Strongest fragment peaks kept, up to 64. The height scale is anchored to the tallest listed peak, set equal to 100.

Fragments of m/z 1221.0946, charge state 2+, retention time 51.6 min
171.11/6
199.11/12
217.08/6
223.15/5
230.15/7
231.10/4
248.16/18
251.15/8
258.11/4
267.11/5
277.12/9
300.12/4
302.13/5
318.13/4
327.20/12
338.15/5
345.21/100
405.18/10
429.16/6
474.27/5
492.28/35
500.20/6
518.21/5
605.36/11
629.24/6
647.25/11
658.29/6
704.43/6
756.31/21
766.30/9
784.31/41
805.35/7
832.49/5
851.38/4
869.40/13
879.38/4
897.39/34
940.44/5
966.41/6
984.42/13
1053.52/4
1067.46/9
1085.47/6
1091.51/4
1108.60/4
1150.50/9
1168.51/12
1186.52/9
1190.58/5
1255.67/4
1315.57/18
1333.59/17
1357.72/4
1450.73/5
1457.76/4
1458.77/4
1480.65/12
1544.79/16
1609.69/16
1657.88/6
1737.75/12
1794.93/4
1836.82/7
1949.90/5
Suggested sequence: TDTEAEHLSTTFFEQVLFPTK
Confidence in the match: 99%
Formula: C111H165N25O37; Calculated mass: 2440.1798 Da; Precursor error: -2.1 ppm; Share of listed intensity explained: 95%; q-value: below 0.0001; Residues the ladder does not order: T1-D2, E4-A5, T20-K21
What each peak is:
248.16  y2
345.21  y3
492.28  y4
605.36  y5
704.43  y6
832.49  y7
1108.60  y9
1255.67  y10
1457.76  y12
1544.79  y13
1657.88  y14
1794.93  y15
217.08  b2
318.13  b3
518.21  b5
647.25  b6
784.31  b7
897.39  b8
984.42  b9
1085.47  b10
1186.52  b11
1333.59  b12
1480.65  b13
1609.69  b14
805.35  b14^2+
1737.75  b15
1836.82  b16
1949.90  b17
230.15  y2-H2O
327.20  y3-H2O
474.27  y4-H2O
1053.52  y18-H2O^2+
300.12  b3-H2O
429.16  b4-H2O
500.20  b5-H2O
629.24  b6-H2O
766.30  b7-H2O
879.38  b8-H2O
966.41  b9-H2O
1067.46  b10-H2O
1168.51  b11-H2O
1315.57  b12-H2O
658.29  b12-H2O^2+
756.31  a7
869.40  a8
171.11  int(PT-CO)
199.11  int(PT)
223.15  int(HL-CO)
231.10  int(TE)
251.15  int(HL)
258.11  int(EQ)
267.11  int(EH)
277.12  int(FE)
302.13  int(TEA)
338.15  int(AEH)
405.18  int(FEQ)
1458.77  y12 isotope

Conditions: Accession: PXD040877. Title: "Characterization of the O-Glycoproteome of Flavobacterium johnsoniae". The sample material stems from Flavobacterium johnsoniae UW101. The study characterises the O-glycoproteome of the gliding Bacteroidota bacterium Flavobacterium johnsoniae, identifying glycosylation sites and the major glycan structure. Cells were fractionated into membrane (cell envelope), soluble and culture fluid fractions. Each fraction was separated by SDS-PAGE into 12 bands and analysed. Enzymatic digestion was performed using trypsin. MS/MS acquired on Orbitrap Fusion Lumos.